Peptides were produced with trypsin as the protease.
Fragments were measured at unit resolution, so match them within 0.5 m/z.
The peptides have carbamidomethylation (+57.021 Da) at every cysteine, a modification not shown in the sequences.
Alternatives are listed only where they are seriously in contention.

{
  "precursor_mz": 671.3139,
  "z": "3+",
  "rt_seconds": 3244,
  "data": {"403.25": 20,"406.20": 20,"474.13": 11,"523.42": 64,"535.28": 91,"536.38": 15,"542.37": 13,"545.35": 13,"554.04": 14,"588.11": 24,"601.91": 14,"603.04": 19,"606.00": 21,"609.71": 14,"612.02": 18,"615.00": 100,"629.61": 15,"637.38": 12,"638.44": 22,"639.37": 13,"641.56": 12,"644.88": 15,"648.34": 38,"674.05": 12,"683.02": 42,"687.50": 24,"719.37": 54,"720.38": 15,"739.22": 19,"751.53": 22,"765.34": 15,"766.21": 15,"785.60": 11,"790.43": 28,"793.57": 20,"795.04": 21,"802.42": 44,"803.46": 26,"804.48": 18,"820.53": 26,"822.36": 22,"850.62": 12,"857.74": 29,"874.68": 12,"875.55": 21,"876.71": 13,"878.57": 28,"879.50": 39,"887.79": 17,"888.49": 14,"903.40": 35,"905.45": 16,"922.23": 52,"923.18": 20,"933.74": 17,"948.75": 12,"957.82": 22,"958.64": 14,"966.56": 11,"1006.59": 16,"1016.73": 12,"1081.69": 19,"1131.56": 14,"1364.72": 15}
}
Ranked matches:
- ELSYNNVADTDAALECVK 90%
Mods: only the fixed ones
Theoretical neutral mass: 2010.9204 Da
Precursor error: -0.3 ppm
Share of listed intensity explained: 33%
Cleavages seen: 7 of 17
Precursor neutral mass: 2010.920 Da
Order not fixed by the main ion series: E1-V7, A8-T10, C16-K18
Labelled peaks:
406.20 y3
535.28 y4
648.34 y5
719.37 y6
790.43 y7
905.45 y8
820.53 b7
612.02 b11++
1364.72 b13
683.02 b13++
802.42 b7-H2O
545.35 b10-H2O++
795.04 b15-H2O++
1006.59 y9 or b9
536.38 y4 iso1
720.38 y6 iso1
803.46 b7-H2O iso1